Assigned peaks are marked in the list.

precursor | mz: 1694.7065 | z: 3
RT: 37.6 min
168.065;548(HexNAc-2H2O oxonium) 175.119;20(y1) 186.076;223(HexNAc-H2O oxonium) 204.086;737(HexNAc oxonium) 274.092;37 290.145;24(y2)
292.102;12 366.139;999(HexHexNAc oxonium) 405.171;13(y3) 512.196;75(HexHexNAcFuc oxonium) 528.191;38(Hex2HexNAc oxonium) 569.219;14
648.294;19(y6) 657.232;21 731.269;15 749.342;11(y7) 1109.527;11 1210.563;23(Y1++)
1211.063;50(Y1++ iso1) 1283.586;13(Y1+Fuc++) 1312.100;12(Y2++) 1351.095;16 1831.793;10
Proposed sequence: SLGSGGSVSQLFSNFTGSVDDR, glycosylated (about 2864 Da of glycan, composition uncertain), taking the precursor as the M+1 isotope peak
ID confidence: fairly confident, 90%
Neutral mass: 5081.098 Da

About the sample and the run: Proteins were cut into peptides with trypsin. These are HCD spectra.